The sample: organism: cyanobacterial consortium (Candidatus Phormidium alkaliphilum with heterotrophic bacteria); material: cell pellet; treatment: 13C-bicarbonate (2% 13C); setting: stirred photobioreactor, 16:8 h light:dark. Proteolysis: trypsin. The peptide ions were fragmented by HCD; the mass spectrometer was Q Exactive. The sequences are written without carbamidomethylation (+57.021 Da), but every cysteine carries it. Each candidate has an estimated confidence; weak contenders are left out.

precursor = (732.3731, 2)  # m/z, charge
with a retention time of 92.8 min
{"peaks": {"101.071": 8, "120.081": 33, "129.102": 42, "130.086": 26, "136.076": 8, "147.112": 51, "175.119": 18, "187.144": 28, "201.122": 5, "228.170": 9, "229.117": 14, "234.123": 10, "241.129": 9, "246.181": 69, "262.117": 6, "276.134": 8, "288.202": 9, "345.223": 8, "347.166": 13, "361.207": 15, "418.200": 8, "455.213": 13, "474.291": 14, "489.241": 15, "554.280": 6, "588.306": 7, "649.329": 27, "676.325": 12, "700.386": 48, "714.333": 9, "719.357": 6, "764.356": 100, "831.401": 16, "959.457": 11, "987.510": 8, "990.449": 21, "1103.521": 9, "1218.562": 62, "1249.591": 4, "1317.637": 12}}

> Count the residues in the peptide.
12 residues in total.

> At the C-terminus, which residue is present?
Residue: lysine (K).

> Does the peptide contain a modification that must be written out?
No, nothing to report.

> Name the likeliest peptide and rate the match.
1. TRLYDDPELDVK (0.99)

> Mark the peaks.
b(6) 764.356; y(2) 246.181; b(10) 1218.562; y(1) 147.112; y(6) 700.386; y(1)-H2O 129.102; b(5) 649.329; y(1)-NH3 130.086; b(8) 990.449; y(3) 361.207; y(4) 474.291; LD internal 229.117; DPEL internal 455.213; b(11) 1317.637; b(2)-NH3 241.129; y(2)-H2O 228.170; imm Y 136.076; PELDV internal 554.280; LD-CO internal 201.122